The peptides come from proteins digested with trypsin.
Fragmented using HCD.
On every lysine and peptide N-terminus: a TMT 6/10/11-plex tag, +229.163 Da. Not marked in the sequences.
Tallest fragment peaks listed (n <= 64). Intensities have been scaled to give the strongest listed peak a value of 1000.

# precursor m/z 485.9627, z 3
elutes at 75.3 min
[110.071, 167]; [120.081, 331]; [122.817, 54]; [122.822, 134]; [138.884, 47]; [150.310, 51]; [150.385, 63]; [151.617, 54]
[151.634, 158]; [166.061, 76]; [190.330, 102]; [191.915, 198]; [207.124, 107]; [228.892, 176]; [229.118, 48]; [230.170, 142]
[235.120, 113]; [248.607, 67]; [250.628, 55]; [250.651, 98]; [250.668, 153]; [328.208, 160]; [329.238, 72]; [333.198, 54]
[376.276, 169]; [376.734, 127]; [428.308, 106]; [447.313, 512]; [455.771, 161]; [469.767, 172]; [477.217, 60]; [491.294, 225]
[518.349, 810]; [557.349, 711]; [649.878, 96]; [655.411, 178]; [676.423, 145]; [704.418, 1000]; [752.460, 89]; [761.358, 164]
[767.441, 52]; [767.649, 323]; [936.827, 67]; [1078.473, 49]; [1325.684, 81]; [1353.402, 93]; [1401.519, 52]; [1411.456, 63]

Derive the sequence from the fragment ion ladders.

Neutral mass 1454.866 Da (precursor m/z 485.9627, 3+).

From a start of water plus a proton (19.018), the y ions read from the C-terminal end:
y1 376.276: +357.258 = K(+229.16)
y2 447.313: +71.037 = A
y3 518.349: +71.036 = A
y4 655.411: +137.062 = H
y5 752.460: +97.049 = P
The gap from the last y ion to the whole peptide (MH+) is 703.41, which corresponds to a stretch of undetermined residues

The b series goes from the N-terminus, and its starting value is a proton (1.007):
b1 329.238: +328.231 = V with the terminal +229.16
b2 428.308: +99.070 = V
b3 557.349: +129.041 = E
b4 704.418: +147.069 = F

Answer: the peptide is VVEFPHAAK, with calculated mass 1454.865 Da.

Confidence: very strong, 99%
Annotation:
110.071 imm. H
120.081 imm. F
207.124 internal PH-28
229.118 internal VE
230.170 tag ion
235.120 internal PH
328.208 y4(2+)
329.238 b1
376.276 y1
376.734 y5(2+)
428.308 b2
447.313 y2
469.767 b6(2+)
518.349 y3
557.349 b3
655.411 y4
676.423 a4
704.418 b4
752.460 y5